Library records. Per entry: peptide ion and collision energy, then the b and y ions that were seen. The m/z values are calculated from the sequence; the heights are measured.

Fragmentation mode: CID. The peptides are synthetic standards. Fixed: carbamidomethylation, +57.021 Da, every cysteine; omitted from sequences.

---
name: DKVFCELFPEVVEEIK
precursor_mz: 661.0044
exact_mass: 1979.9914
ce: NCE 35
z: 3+
peakList:
  244.129: 1  # b2
  260.197: 2  # y2
  446.715: 3  # b7++
  471.761: 100  # y8++
  490.266: 1  # b4
  518.282: 4  # y4
  520.250: 16  # b8++
  545.295: 11  # y9++
  617.350: 7  # y5
  633.297: 3  # b10++
  650.297: 2  # b5
  682.831: 6  # b11++
  716.419: 6  # y6
  732.366: 4  # b12++
  746.374: 2  # y12++
  779.339: 3  # b6
  796.887: 4  # b13++
  819.908: 1  # y13++
  845.461: 4  # y7
  861.408: 3  # b14++
  892.423: 15  # b7
  917.950: 7  # b15++
  942.514: 35  # y8
  1039.492: 31  # b8
  1089.583: 2  # y9

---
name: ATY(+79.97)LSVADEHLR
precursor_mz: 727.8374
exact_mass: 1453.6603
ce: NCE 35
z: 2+
peakList:
  288.203: 5  # y2
  370.688: 1  # y6++
  416.122: 25  # b3
  425.262: 14  # y3
  463.738: 3  # y8++
  529.206: 23  # b4
  554.305: 36  # y4
  584.240: 10  # b10++
  616.238: 10  # b5
  641.795: 31  # y10++
  669.331: 52  # y5
  692.319: 9  # y11++
  715.306: 7  # b6
  740.369: 100  # y6
  786.343: 5  # b7
  839.437: 39  # y7
  901.370: 7  # b8
  926.469: 79  # y8
  1030.413: 2  # b9
  1039.553: 29  # y9
  1167.472: 7  # b10
  1280.556: 12  # b11
  1282.583: 6  # y10

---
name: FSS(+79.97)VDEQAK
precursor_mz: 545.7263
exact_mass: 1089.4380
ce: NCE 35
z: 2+
peakList:
  218.150: 10  # y2
  235.108: 41  # b2
  295.643: 2  # y5++
  345.177: 3  # y6++
  346.208: 14  # y3
  402.106: 16  # b3
  428.676: 3  # y7++
  472.192: 12  # y8++
  475.251: 43  # y4
  501.174: 5  # b4
  590.278: 100  # y5
  616.201: 12  # b5
  689.346: 31  # y6
  745.244: 4  # b6
  856.345: 54  # y7
  873.303: 4  # b7
  943.377: 26  # y8
  944.340: 17  # b8

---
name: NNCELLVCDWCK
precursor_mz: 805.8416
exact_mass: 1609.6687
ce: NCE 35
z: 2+
peakList:
  307.143: 3  # y2
  389.124: 4  # b3
  493.223: 12  # y3
  518.166: 7  # b4
  608.250: 23  # y4
  631.250: 16  # b5
  691.799: 14  # y10++
  744.334: 34  # b6
  748.820: 10  # y11++
  768.280: 100  # y5
  843.403: 22  # b7
  867.349: 78  # y6
  980.433: 52  # y7
  1003.434: 10  # b8
  1093.517: 26  # y8
  1118.460: 8  # b9
  1222.559: 16  # y9
  1304.540: 7  # b10
  1382.590: 12  # y10
  1464.570: 10  # b11

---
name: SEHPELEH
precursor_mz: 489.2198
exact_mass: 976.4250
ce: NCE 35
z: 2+
peakList:
  156.077: 15  # y1
  217.082: 4  # b2
  285.119: 1  # y2
  312.653: 2  # y5++
  354.141: 37  # b3
  381.182: 100  # y6++
  398.203: 10  # y3
  411.685: 4  # b7++
  445.704: 2  # y7++
  451.194: 2  # b4
  527.246: 2  # y4
  580.236: 2  # b5
  624.299: 100  # y5
  693.320: 4  # b6
  761.358: 14  # y6
  822.363: 26  # b7

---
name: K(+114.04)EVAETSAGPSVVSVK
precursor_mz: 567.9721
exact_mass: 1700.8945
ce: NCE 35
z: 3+
peakList:
  246.181: 1  # y2
  333.213: 12  # y3
  358.221: 62  # y7++
  372.188: 2  # b2
  386.695: 35  # b6++
  422.250: 14  # y9++
  430.211: 12  # b7++
  432.282: 9  # y4
  465.766: 40  # y10++
  471.256: 4  # b3
  494.241: 77  # b9++
  516.290: 8  # y11++
  531.350: 5  # y5
  542.293: 5  # b4
  586.283: 2  # b11++
  616.330: 2  # y13++
  618.382: 9  # y6
  635.817: 7  # b12++
  665.864: 2  # y14++
  671.336: 8  # b5
  685.352: 14  # b13++
  715.435: 99  # y7
  728.868: 3  # b14++
  730.386: 2  # y15++
  772.456: 100  # y8
  778.402: 8  # b15++
  843.493: 18  # y9
  859.416: 9  # b7
  930.525: 14  # y10
  987.474: 14  # b9

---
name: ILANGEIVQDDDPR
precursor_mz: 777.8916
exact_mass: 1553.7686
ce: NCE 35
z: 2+
peakList:
  227.175: 2  # b2
  272.172: 67  # y2
  298.213: 2  # b3
  387.199: 4  # y3
  412.255: 3  # b4
  502.226: 4  # y4
  598.320: 11  # b6
  617.253: 25  # y5
  629.289: 4  # y11++
  664.807: 24  # y12++
  711.404: 17  # b7
  721.350: 5  # y13++
  745.311: 60  # y6
  810.472: 15  # b8
  844.380: 69  # y7
  938.531: 11  # b9
  957.464: 38  # y8
  1053.557: 9  # b10
  1086.506: 7  # y9
  1143.528: 20  # y10
  1168.584: 12  # b11
  1257.571: 15  # y11
  1283.611: 100  # b12
  1328.608: 13  # y12

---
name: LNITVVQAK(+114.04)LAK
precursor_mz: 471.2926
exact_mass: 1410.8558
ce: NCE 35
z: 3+
peakList:
  147.113: 3  # y1
  218.150: 5  # y2
  228.134: 25  # b2
  287.190: 1  # y4++
  322.708: 4  # y5++
  331.234: 8  # y3
  341.218: 6  # b3
  386.737: 8  # y6++
  436.272: 14  # y7++
  442.266: 5  # b4
  485.806: 20  # y8++
  536.330: 48  # y9++
  541.334: 8  # b5
  573.372: 7  # y4
  592.872: 100  # y10++
  597.864: 3  # b10++
  633.382: 4  # b11++
  640.403: 4  # b6
  644.409: 14  # y5
  649.893: 35  # y11++
  768.461: 2  # b7
  772.468: 8  # y6
  839.499: 1  # b8
  871.536: 2  # y7

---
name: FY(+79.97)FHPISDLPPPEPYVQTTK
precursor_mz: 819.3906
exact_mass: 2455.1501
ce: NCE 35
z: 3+
peakList:
  391.105: 1  # b2
  418.729: 1  # y7++
  443.188: 1  # b6++
  477.267: 2  # y4
  531.777: 4  # y9++
  544.218: 4  # b8++
  580.303: 15  # y10++
  600.760: 7  # b9++
  628.830: 100  # y11++
  649.286: 16  # b10++
  675.233: 3  # b4
  685.372: 2  # y12++
  697.813: 4  # b11++
  739.398: 2  # y6
  742.885: 3  # y13++
  746.339: 3  # b12++
  772.285: 2  # b5
  786.401: 11  # y14++
  810.860: 11  # b13++
  836.451: 8  # y7
  885.370: 5  # b6
  891.470: 3  # y16++
  940.918: 1  # b15++
  959.999: 1  # y17++
  965.494: 1  # y8
  990.453: 2  # b16++
  1033.533: 2  # y18++
  1054.482: 2  # b17++
  1062.547: 8  # y9
  1087.428: 3  # b8
  1105.006: 1  # b18++
  1155.530: 2  # b19++
  1159.599: 14  # y10
  1200.513: 34  # b9
  1256.652: 4  # y11
  1297.565: 3  # b10

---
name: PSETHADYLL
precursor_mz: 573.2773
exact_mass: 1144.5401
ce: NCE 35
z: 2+
peakList:
  245.186: 12  # y2
  314.135: 1  # b3
  369.656: 5  # b7++
  408.249: 5  # y3
  415.182: 2  # b4
  451.188: 60  # b8++
  507.730: 100  # b9++
  523.276: 2  # y4
  524.751: 1  # y9++
  552.241: 15  # b5
  594.313: 2  # y5
  623.278: 14  # b6
  731.372: 4  # y6
  738.305: 21  # b7
  832.420: 2  # y7
  901.369: 41  # b8
  961.463: 4  # y8
  1014.453: 29  # b9
  1048.495: 1  # y9

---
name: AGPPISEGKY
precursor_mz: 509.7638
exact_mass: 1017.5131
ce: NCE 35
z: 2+
peakList:
  182.081: 10  # y1
  226.119: 2  # b3
  292.140: 2  # y5++
  310.176: 2  # y2
  367.198: 6  # y3
  397.208: 2  # y7++
  419.227: 16  # b9++
  436.255: 11  # b5
  445.735: 100  # y8++
  474.245: 6  # y9++
  496.240: 2  # y4
  523.287: 1  # b6
  583.272: 8  # y5
  652.330: 4  # b7
  696.356: 1  # y6
  709.352: 4  # b8
  793.409: 11  # y7
  837.446: 11  # b9
  890.462: 3  # y8

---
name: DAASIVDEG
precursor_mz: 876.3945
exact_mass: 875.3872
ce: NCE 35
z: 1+
peakList:
  345.140: 2  # b4
  419.177: 2  # y4
  458.225: 13  # b5
  532.261: 4  # y5
  557.293: 34  # b6
  619.293: 8  # y6
  672.320: 22  # b7
  690.330: 7  # y7
  801.362: 100  # b8

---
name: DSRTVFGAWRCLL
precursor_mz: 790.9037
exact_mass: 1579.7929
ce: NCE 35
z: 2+
peakList:
  588.799: 2  # b10++
  668.814: 2  # b11++
  689.874: 2  # y11++
  706.352: 1  # b6
  725.356: 3  # b12++
  733.390: 100  # y12++
  747.397: 2  # y5
  763.373: 1  # b7
  834.410: 2  # b8
  875.456: 4  # y7
  1020.490: 1  # b9
  1022.524: 5  # y8
  1121.592: 2  # y9
  1222.640: 3  # y10

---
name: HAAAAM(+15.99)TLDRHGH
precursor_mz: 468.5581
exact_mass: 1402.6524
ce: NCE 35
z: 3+
peakList:
  156.077: 12  # y1
  209.103: 33  # b2
  213.098: 9  # y2
  253.633: 21  # y4++
  280.140: 3  # b3
  285.129: 6  # b6++
  335.652: 3  # b7++
  350.157: 6  # y3
  351.178: 6  # b4
  367.688: 6  # y6++
  418.212: 6  # y7++
  422.215: 12  # b5
  506.258: 9  # y4
  527.759: 9  # b10++
  562.767: 15  # y10++
  569.250: 6  # b6
  596.288: 18  # b11++
  598.285: 76  # y11++
  621.285: 21  # y5
  624.799: 82  # b12++
  633.804: 100  # y12++
  670.298: 6  # b7
  734.369: 6  # y6
  835.417: 6  # y7
  898.409: 9  # b9